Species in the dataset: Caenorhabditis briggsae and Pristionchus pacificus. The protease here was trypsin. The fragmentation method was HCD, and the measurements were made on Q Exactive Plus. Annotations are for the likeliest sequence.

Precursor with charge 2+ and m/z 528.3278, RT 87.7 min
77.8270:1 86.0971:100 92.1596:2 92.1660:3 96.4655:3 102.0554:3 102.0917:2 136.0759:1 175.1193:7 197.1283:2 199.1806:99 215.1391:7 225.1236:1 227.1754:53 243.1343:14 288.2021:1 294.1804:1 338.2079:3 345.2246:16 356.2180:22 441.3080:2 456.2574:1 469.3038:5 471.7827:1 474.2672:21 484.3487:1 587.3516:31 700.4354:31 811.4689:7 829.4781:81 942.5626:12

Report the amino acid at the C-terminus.
R, that is, arginine.

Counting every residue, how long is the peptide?
The peptide has 9 residues.

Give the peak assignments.
86.0971 Imm-L/I, 199.1806 a2, 829.4781 y7, 227.1754 b2, 700.4354 y6, 587.3516 y5, 356.2180 b3, 474.2672 y4, 345.2246 y3, 243.1343 LE internal, 942.5626 y8, 175.1193 y1, 811.4689 y7-18, 215.1391 LE-28 internal, 469.3038 b4, 338.2079 b3-18, 102.0554 Imm-E, 441.3080 a4, 294.1804 y5^2, 288.2021 y2, 225.1236 LE-18 internal, 456.2574 y4-18, 471.7827 y8^2

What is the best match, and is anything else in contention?
#1 LLELLEGLR (99%)

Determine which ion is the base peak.
m/z 86.0971 is due to Imm-L/I, that is, the immonium ion of leucine or isoleucine.

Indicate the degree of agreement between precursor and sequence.
m/z (calc) = 528.3266; error = +2.3 ppm.

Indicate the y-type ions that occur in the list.
y1, y2, y3, y4, y5, y6, y7 and y8.